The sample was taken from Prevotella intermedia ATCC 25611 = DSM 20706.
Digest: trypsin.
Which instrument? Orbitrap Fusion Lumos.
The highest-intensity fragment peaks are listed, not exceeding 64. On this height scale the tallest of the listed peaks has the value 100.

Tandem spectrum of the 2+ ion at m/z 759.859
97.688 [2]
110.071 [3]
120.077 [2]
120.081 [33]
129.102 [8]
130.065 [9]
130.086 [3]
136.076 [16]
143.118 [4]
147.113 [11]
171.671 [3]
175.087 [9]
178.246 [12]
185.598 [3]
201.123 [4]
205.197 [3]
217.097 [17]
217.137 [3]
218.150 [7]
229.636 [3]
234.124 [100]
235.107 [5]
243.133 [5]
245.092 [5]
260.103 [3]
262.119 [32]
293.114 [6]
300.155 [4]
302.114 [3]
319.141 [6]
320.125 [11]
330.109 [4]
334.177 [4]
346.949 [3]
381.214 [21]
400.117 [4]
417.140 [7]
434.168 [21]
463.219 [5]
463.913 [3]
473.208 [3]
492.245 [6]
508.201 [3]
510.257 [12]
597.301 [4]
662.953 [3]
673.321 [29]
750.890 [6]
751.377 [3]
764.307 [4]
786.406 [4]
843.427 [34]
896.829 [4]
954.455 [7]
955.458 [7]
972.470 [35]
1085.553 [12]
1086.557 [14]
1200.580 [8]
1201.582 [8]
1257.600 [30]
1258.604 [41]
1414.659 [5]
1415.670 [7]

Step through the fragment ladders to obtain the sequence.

A precursor at m/z 759.859 with charge 2+ means a neutral mass of 1517.703 Da.

The y series goes from the C-terminus, and its starting value is water plus a proton (19.018):
y1 147.113: +128.095 = K
y2 218.150: +71.037 = A
y3 381.214: +163.064 = Y
y4 510.257: +129.043 = E
y5 673.321: +163.064 = Y
y6 786.406: +113.085 = L/I
y7 843.427: +57.021 = G
y8 972.470: +129.043 = E
y9 1085.553: +113.083 = L/I
y10 1200.580: +115.027 = D
y11 1257.600: +57.020 = G
Between the last y ion and the whole peptide (MH+): 261.11 = tentatively F + N, order unknown

b ladder, starting at 1.007 for a proton, read from the N-terminus:
b2 262.119: +261.112 = tentatively F + N, order unknown
b3 319.141: +57.022 = G
b4 434.168: +115.027 = D

Putting the steps together: (261.112 Da)GDLEGLYEYAK. This is not a full sequence. L = Leu or Ile.

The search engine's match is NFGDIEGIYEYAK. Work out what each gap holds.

261.112 Da is NF, whose residues add up to 261.111.
Total: 1517.704 Da calculated, 1517.703 Da from the precursor.

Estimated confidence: 0.99
Annotated peaks: immonium F = 120.08 | y1-H2O+ = 129.10 | y1-NH3+ = 130.09 | immonium Y = 136.08 | y1+ = 147.11 | y2-NH3+ = 201.12 | y2+ = 218.15 | a2+ = 234.12 | internal-YA = 235.11 | internal-IE = 243.13 | b2-NH3+ = 245.09 | b2+ = 262.12 | internal-YE = 293.11 | internal-IEG = 300.16 | b3-NH3+ = 302.11 | b3+ = 319.14 | internal-FGD = 320.13 | internal-GIY = 334.18 | y3+ = 381.21 | b4-NH3+ = 417.14 | b4+ = 434.17 | internal-EGIY = 463.22 | y4-H2O+ = 492.25 | y4+ = 510.26 | y5+ = 673.32 | y6+ = 786.41 | y7+ = 843.43 | y8-H2O+ = 954.46 | y8-H2O+ isotope = 955.46 | y8+ = 972.47 | y9+ = 1085.55 | y9+ isotope = 1086.56 | y10+ = 1200.58 | y10+ isotope = 1201.58 | y11+ = 1257.60 | y11+ isotope = 1258.60